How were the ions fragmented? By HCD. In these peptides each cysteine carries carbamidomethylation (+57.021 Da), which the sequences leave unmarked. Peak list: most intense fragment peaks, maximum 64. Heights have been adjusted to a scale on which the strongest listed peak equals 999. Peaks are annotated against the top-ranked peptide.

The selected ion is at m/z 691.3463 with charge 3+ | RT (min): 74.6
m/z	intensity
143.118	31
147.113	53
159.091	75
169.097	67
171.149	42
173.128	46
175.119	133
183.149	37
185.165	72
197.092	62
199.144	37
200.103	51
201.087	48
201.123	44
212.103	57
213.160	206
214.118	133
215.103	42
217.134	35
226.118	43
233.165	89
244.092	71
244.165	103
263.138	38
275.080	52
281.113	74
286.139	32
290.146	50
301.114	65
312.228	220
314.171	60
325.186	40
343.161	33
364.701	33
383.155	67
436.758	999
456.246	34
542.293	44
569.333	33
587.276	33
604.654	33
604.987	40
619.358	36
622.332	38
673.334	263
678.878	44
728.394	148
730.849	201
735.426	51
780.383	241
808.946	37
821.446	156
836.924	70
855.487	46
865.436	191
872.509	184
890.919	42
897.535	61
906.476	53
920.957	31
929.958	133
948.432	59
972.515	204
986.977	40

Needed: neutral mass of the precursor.
Neutral mass = 3 × (m/z − 1.00728) = 2071.017 Da.

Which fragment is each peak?
175.119 -> y1 +R, 619.358 -> y5, 872.509 -> y7 +PR, 436.758 -> y7^2, 673.334 -> y11^2, 730.849 -> y12^2 +D, 780.383 -> y13^2 +V, 836.924 -> y14^2 +L, 865.436 -> y15^2 +G, 929.958 -> y16^2 +E, 986.977 -> y17^2 +N, 214.118 -> b2 +VN, 343.161 -> b3 +E, 855.487 -> y7-17, 920.957 -> y16-18^2, 197.092 -> b2-17, 383.155 -> b4-17, 890.919 -> b16-18^2, 173.128 -> internal TV-28, 185.165 -> internal LV-28, 201.123 -> internal TV, 213.160 -> internal LV, 215.103 -> internal VD, 244.092 -> internal NE, 301.114 -> internal NEG, 159.091 -> W immonium

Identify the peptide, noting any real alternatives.
  VNEGLVDGWDDPRFPTVR, 99%